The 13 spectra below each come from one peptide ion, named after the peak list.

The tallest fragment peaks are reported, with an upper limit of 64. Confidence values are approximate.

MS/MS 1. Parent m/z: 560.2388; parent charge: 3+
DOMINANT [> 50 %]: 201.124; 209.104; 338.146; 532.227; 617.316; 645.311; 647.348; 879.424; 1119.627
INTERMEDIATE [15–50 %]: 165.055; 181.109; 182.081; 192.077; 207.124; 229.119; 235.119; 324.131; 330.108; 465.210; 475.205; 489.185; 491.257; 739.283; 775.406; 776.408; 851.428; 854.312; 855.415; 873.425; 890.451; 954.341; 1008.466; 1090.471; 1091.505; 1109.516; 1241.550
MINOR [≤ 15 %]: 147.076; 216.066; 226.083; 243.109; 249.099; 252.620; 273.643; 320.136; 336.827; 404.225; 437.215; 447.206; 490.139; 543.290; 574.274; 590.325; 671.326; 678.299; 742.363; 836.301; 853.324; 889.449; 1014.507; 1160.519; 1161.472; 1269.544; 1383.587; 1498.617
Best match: AHEHGIPHETC(+57.02)NNY (confidence 99%)
PTMs: carbamidomethylation on C11; Share of listed intensity explained: 46%; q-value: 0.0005; Taxon: Caenorhabditis elegans; Stretches of unproven order: A1-H2
Interpreted peaks: 181.109 (a2) | 182.081 (y1) | 209.104 (b2) | 320.136 (b3-18) | 324.131 (EHG internal) | 338.146 (b3) | 437.215 (EHGI internal) | 465.210 (PHET internal) | 475.205 (b4) | 532.227 (b5) | 617.316 (a6) | 645.311 (b6) | 739.283 (PHETC(+57.02)N internal) | 742.363 (b7) | 851.428 (a8) | 879.424 (b8) | 1008.466 (b9) | 1091.505 (b10-18) | 1109.516 (b10) | 1241.550 (a11) | 1269.544 (b11) | 1383.587 (b12)

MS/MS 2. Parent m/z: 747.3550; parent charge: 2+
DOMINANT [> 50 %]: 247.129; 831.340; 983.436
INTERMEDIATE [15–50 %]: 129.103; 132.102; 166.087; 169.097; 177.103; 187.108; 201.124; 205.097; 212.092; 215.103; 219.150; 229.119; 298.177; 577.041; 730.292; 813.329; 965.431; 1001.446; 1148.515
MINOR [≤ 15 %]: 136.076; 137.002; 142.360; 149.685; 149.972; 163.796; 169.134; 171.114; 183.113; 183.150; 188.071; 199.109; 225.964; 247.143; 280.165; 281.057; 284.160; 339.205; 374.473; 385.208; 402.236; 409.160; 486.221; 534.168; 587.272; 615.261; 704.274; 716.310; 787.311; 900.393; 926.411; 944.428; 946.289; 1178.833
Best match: TPVSSDEDLGFVDL (confidence 99%)
PTMs: none; Share of listed intensity explained: 63%; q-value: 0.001; Taxon: Caenorhabditis elegans; Stretches of unproven order: T1-P2, S5-D6
Interpreted peaks: 132.102 (y1) | 169.097 (VS-18 internal) | 171.114 (a2) | 177.103 (GF-28 internal) | 187.108 (VS internal) | 199.109 (b2) | 205.097 (GF internal) | 215.103 (VD internal) | 219.150 (FV-28 internal) | 229.119 (y2-18) | 247.129 (y2) | 247.143 (FV internal) | 280.165 (b3-18) | 284.160 (PVS internal) | 298.177 (b3) | 385.208 (b4) | 486.221 (PVSSD internal) | 587.272 (b6) | 615.261 (PVSSDE internal) | 716.310 (b7) | 813.329 (b8-18) | 831.340 (b8) | 926.411 (b9-18) | 944.428 (b9) | 983.436 (b10-18) | 1001.446 (b10) | 1148.515 (b11)

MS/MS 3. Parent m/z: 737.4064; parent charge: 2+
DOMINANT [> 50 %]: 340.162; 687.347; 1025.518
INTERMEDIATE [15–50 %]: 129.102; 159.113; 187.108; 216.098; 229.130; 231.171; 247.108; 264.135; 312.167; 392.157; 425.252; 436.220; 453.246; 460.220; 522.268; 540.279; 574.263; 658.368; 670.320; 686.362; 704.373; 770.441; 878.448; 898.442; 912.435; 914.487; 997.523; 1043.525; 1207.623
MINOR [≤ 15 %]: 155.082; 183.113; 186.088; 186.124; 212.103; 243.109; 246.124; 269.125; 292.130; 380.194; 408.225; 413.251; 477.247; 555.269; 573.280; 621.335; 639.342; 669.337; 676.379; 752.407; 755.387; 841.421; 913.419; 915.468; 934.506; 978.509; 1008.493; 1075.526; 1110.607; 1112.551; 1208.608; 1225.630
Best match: QYGKNIPGGQISVL (confidence 90%)
PTMs: none; Share of listed intensity explained: 54%; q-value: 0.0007; Taxon: Caenorhabditis elegans; Stretches of unproven order: Q1-Y2, G3-K4, N5-I6, P7-G9, I11-S12, V13-L14
Interpreted peaks: 212.103 (PGG internal) | 231.171 (y2) | 243.109 (GGQ internal) | 264.135 (a2) | 292.130 (b2) | 340.162 (PGGQ internal) | 413.251 (GKNI internal) | 453.246 (PGGQI internal) | 460.220 (b4-17) | 477.247 (b4) | 522.268 (b10^2) | 540.279 (PGGQIS internal) | 573.280 (b5-18) | 574.263 (b5-17) | 676.379 (a6) | 686.362 (b6-18) | 687.347 (b6-17) | 704.373 (b6) | 770.441 (y8) | 841.421 (b8-17) | 898.442 (b9-17) | 915.468 (b9) | 1025.518 (b10-18) | 1043.525 (b10) | 1225.630 (b12-18)

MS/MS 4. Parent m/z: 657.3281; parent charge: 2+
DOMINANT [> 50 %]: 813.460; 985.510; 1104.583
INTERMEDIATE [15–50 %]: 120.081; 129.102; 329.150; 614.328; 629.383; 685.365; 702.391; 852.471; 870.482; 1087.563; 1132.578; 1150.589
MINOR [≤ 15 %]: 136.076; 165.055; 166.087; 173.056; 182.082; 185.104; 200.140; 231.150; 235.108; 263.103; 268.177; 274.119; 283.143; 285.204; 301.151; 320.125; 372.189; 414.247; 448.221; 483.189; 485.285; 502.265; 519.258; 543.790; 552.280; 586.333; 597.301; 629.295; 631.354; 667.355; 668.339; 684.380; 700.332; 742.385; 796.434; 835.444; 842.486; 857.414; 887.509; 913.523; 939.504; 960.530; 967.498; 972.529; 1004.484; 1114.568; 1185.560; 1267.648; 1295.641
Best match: KREAEAKGDFY (confidence 99%)
PTMs: none; Share of listed intensity explained: 74%; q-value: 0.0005; Taxon: Caenorhabditis elegans; Stretches of unproven order: none
Interpreted peaks: 120.081 (F immonium) | 136.076 (Y immonium) | 173.056 (GD internal) | 182.082 (y1) | 200.140 (AK internal) | 235.108 (DF-28 internal) | 263.103 (DF internal) | 268.177 (b2-17) | 285.204 (b2) | 301.151 (KGD internal) | 320.125 (GDF internal) | 329.150 (y2) | 372.189 (AKGD internal) | 414.247 (b3) | 448.221 (KGDF internal) | 483.189 (y4-18) | 485.285 (b4) | 586.333 (a5) | 597.301 (b5-17) | 614.328 (b5) | 629.295 (y5) | 667.355 (b6-18) | 668.339 (b6-17) | 685.365 (b6) | 700.332 (y6) | 796.434 (b7-17) | 813.460 (b7) | 842.486 (a8) | 852.471 (b8-18) | 870.482 (b8) | 967.498 (b9-18) | 985.510 (b9) | 1104.583 (a10) | 1114.568 (b10-18) | 1132.578 (b10) | 1185.560 (y10)

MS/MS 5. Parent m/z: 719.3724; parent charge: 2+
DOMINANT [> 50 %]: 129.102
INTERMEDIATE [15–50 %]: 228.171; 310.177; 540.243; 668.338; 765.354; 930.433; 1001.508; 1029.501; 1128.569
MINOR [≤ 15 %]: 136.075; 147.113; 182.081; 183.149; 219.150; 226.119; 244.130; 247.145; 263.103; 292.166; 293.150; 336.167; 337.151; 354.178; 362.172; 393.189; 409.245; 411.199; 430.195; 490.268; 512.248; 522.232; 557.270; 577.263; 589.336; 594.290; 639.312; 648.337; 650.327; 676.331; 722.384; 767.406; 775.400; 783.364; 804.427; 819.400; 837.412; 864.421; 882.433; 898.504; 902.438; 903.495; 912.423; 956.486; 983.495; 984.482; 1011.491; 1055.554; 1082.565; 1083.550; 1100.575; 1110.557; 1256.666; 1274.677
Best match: (-17.03)-QNKGEKDFVVKY (confidence 99%)
PTMs: cyclisation to pyroglutamate on the N-terminus; Share of listed intensity explained: 66%; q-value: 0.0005; Taxon: Caenorhabditis elegans; Stretches of unproven order: Q1-K3
Interpreted peaks: 136.075 (Y immonium) | 182.081 (y1) | 219.150 (FV-28 internal) | 228.171 (VK internal) | 244.130 (KD internal) | 247.145 (FV internal) | 263.103 (DF internal) | 292.166 (y2-18) | 293.150 (y2-17) | 310.177 (y2) | 336.167 (b3-18) | 337.151 (b3-17) | 354.178 (b3) | 362.172 (DFV internal) | 393.189 (b4-18) | 409.245 (y3) | 411.199 (b4) | 430.195 (GEKD internal) | 490.268 (KDFV internal) | 512.248 (a5) | 522.232 (b5-18) | 540.243 (b5) | 650.327 (b6-18) | 668.338 (b6) | 765.354 (b7-18) | 783.364 (b7) | 898.504 (y7) | 902.438 (a8) | 912.423 (b8-18) | 930.433 (b8) | 1001.508 (a9) | 1011.491 (b9-18) | 1029.501 (b9) | 1100.575 (a10) | 1110.557 (b10-18) | 1128.569 (b10) | 1256.666 (b11)

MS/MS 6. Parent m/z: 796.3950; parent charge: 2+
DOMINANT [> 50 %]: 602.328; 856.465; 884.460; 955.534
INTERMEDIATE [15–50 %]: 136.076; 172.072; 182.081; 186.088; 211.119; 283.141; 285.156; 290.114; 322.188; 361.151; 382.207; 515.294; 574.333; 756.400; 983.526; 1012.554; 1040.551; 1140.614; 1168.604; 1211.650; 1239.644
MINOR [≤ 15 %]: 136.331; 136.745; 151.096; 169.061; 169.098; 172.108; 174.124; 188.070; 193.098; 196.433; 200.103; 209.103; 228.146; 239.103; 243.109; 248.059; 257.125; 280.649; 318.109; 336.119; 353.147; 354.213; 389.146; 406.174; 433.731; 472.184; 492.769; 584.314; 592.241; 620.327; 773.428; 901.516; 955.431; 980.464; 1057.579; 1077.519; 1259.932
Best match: ARISSSPGQVGQANGY (confidence 99%)
PTMs: none; Share of listed intensity explained: 70%; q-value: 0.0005; Taxon: Caenorhabditis elegans; Stretches of unproven order: A1-R2, I3-S5, P7-G8
Interpreted peaks: 136.076 (Y immonium) | 182.081 (y1) | 211.119 (b2-17) | 228.146 (b2) | 239.103 (y2) | 243.109 (ANG internal) | 257.125 (GQA internal) | 283.141 (PGQ internal) | 285.156 (GQV internal) | 336.119 (y3-17) | 353.147 (y3) | 382.207 (PGQV internal) | 406.174 (y4-18) | 433.731 (b9-18^2) | 515.294 (b5) | 574.333 (a6) | 584.314 (b6-18) | 592.241 (y6-17) | 602.328 (b6) | 620.327 (b13^2) | 756.400 (b8) | 856.465 (a9) | 884.460 (b9) | 955.534 (a10) | 983.526 (b10) | 1012.554 (a11) | 1040.551 (b11) | 1140.614 (a12) | 1168.604 (b12) | 1211.650 (a13) | 1239.644 (b13)

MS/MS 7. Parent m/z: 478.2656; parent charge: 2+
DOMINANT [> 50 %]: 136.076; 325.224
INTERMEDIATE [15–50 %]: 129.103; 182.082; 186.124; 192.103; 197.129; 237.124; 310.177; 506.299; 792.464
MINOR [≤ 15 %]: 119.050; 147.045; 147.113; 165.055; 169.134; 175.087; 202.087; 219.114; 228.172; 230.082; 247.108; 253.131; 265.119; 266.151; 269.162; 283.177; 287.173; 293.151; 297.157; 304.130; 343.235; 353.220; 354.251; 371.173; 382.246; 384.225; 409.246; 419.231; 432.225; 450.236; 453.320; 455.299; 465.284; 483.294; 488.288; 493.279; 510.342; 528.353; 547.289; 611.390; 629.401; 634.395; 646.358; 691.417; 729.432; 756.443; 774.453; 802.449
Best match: YTGKPVKY (confidence 99%)
PTMs: none; Share of listed intensity explained: 71%; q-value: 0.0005; Taxon: Caenorhabditis elegans; Stretches of unproven order: none
Interpreted peaks: 136.076 (Y immonium) | 169.134 (PV-28 internal) | 182.082 (y1) | 186.124 (GK internal) | 197.129 (PV internal) | 228.172 (VK internal) | 237.124 (a2) | 247.108 (b2-18) | 265.119 (b2) | 269.162 (TGK-18 internal) | 283.177 (GKP internal) | 287.173 (TGK internal) | 293.151 (y2-17) | 304.130 (b3-18) | 310.177 (y2) | 325.224 (KPV internal) | 382.246 (GKPV internal) | 384.225 (TGKP internal) | 409.246 (y3) | 432.225 (b4-18) | 450.236 (b4) | 453.320 (KPVK internal) | 488.288 (y4-18) | 506.299 (y4) | 547.289 (b5) | 634.395 (y5) | 646.358 (b6) | 691.417 (y6) | 756.443 (b7-18) | 774.453 (b7) | 792.464 (y7)

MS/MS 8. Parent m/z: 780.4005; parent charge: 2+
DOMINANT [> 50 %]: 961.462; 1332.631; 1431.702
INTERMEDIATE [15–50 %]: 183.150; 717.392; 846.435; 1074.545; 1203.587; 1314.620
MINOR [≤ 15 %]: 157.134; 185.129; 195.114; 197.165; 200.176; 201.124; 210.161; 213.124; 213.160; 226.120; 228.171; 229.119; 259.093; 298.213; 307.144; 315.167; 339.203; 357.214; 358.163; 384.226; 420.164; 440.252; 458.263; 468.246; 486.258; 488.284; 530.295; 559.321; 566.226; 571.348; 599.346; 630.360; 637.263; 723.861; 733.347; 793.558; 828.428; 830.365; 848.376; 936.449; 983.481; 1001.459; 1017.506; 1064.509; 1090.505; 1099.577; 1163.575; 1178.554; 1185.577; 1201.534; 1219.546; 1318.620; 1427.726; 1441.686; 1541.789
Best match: KVEEIDESAARAEL (confidence 99%)
PTMs: none; Share of listed intensity explained: 71%; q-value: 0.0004; Taxon: Caenorhabditis elegans; Stretches of unproven order: R11-L14
Interpreted peaks: 200.176 (a2) | 201.124 (VE-28 internal) | 210.161 (b2-18) | 228.171 (b2) | 229.119 (VE internal) | 259.093 (EE internal) | 339.203 (b3-18) | 357.214 (b3) | 358.163 (VEE internal) | 458.263 (a4) | 468.246 (b4-18) | 486.258 (b4) | 488.284 (y4) | 559.321 (y5) | 571.348 (a5) | 599.346 (b5) | 630.360 (y6) | 717.392 (y7) | 828.428 (y8-18) | 846.435 (y8) | 961.462 (y9) | 1074.545 (y10) | 1185.577 (y11-18) | 1203.587 (y11) | 1314.620 (y12-18) | 1332.631 (y12) | 1431.702 (y13)

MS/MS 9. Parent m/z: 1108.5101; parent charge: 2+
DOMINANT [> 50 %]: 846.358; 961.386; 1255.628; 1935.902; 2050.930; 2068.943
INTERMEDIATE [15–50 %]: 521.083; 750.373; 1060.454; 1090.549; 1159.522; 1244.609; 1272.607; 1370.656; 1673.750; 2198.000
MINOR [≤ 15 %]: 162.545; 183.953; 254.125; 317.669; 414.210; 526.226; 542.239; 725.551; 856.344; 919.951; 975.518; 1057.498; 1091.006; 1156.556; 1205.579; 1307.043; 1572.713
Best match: (+42.01)-TNRETSDDVVIARSSFDDF (confidence 99%)
PTMs: acetylation on the N-terminus; Share of listed intensity explained: 71%; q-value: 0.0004; Taxon: Caenorhabditis elegans; Stretches of unproven order: T1-R3, S6-D7, A12-R13, S14-D17
Interpreted peaks: 414.210 (b3) | 526.226 (b4-17) | 750.373 (b13^2) | 846.358 (b7) | 856.344 (y7-17) | 961.386 (b8) | 1057.498 (y9) | 1060.454 (b9) | 1156.556 (y10) | 1159.522 (b10) | 1244.609 (a11) | 1255.628 (y11) | 1272.607 (b11) | 1370.656 (y12) | 1572.713 (y14) | 1673.750 (y15) | 1935.902 (b17) | 2050.930 (b18)

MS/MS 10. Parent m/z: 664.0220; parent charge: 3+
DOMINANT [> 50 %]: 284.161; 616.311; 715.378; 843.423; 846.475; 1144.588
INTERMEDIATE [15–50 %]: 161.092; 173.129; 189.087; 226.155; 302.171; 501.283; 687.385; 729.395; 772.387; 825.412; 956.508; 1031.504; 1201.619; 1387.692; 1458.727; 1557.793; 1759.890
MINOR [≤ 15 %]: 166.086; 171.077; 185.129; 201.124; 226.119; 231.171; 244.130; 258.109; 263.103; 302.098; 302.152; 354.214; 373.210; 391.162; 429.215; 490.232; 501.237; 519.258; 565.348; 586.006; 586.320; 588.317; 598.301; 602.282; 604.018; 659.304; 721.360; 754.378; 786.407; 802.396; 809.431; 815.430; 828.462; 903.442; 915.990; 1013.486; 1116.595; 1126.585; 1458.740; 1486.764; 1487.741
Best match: TSIAGEDKTQIPKGAFDVL (confidence 90%)
PTMs: none; Share of listed intensity explained: 48%; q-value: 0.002; Taxon: Caenorhabditis elegans; Stretches of unproven order: T1-S2, G5-K8, P12-D17, V18-L19
Interpreted peaks: 161.092 (a2) | 171.077 (b2-18) | 189.087 (b2) | 231.171 (y2) | 258.109 (AGE internal) | 284.161 (b3-18) | 302.098 (GED internal) | 302.171 (b3) | 354.214 (PKGA internal) | 373.210 (b4) | 391.162 (GAFD internal) | 501.283 (PKGAF internal) | 586.320 (y11-17^2) | 616.311 (PKGAFD internal) | 802.396 (b8) | 809.431 (y15^2) | 828.462 (y8-18) | 846.475 (y8) | 903.442 (b9) | 1013.486 (b10-18) | 1031.504 (b10) | 1116.595 (a11) | 1126.585 (b11-18) | 1144.588 (b11) | 1759.890 (b17)

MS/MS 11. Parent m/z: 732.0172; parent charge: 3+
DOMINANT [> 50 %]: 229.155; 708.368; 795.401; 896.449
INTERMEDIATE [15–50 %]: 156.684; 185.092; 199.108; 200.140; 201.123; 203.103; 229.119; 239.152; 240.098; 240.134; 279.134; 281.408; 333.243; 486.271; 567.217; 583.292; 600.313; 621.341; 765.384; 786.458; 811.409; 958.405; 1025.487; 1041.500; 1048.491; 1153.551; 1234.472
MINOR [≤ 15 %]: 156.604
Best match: VETRNPNTEQETSSSVRPY (confidence 99%)
PTMs: none; Share of listed intensity explained: 60%; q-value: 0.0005; Taxon: Caenorhabditis elegans; Stretches of unproven order: V1-E2, T3-R4, P6-N7, T8-E9, S15-R17, P18-Y19
Interpreted peaks: 201.123 (a2) | 229.119 (b2) | 279.134 (y2) | 486.271 (b4) | 583.292 (b5-17) | 600.313 (b5) | 621.341 (y5) | 708.368 (y6) | 795.401 (y7) | 811.409 (b7) | 896.449 (y8) | 1025.487 (y9) | 1041.500 (b9) | 1153.551 (y10)

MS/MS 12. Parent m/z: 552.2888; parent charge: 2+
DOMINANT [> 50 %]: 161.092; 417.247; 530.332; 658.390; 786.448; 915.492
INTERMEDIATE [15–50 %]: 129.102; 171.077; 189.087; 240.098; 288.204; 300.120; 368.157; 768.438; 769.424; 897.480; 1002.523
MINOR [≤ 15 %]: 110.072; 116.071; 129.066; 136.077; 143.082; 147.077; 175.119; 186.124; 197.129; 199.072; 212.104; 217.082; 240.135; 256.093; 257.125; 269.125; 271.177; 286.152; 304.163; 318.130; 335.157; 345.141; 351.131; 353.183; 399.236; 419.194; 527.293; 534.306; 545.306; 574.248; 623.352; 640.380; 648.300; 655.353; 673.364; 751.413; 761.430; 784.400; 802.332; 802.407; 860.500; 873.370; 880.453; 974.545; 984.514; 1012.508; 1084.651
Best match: TSEQQIERL (confidence 99%)
PTMs: none; Share of listed intensity explained: 71%; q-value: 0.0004; Taxon: Caenorhabditis elegans; Stretches of unproven order: R8-L9
Interpreted peaks: 161.092 (a2) | 171.077 (b2-18) | 189.087 (b2) | 199.072 (SE-18 internal) | 217.082 (SE internal) | 257.125 (QQ internal) | 271.177 (y2-17) | 286.152 (ER internal) | 288.204 (y2) | 300.120 (b3-18) | 318.130 (b3) | 345.141 (SEQ internal) | 399.236 (y3-18) | 417.247 (y3) | 527.293 (QIER internal) | 530.332 (y4) | 574.248 (b5) | 640.380 (y5-18) | 658.390 (y5) | 768.438 (y6-18) | 769.424 (y6-17) | 786.448 (y6) | 897.480 (y7-18) | 915.492 (y7) | 984.514 (y8-18) | 1002.523 (y8)

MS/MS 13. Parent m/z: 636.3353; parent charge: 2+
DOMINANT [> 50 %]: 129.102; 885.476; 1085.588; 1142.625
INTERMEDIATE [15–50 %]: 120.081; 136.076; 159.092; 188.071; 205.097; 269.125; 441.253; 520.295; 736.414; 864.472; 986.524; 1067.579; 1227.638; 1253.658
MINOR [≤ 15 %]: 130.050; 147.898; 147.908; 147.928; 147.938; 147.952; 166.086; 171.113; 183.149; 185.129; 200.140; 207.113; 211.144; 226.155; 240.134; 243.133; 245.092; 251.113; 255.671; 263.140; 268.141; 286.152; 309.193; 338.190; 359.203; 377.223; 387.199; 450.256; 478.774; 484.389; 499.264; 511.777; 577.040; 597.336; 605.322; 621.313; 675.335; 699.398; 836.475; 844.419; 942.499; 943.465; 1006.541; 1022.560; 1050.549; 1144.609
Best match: ERTPIRQWW (confidence 99%)
PTMs: none; Share of listed intensity explained: 37%; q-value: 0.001; Taxon: Caenorhabditis elegans; Stretches of unproven order: P4-I5
Interpreted peaks: 159.092 (W immonium) | 205.097 (y1) | 268.141 (b2-18) | 269.125 (b2-17) | 286.152 (b2) | 359.203 (a3) | 377.223 (b6^2) | 387.199 (b3) | 441.253 (b7^2) | 597.336 (b5) | 675.335 (y4) | 736.414 (b6-17) | 864.472 (b7-17) | 885.476 (y6) | 986.524 (y7) | 1050.549 (b8-17) | 1067.579 (b8) | 1142.625 (y8)

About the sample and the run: Organism: Caenorhabditis elegans. The sample was digested using chymotrypsin.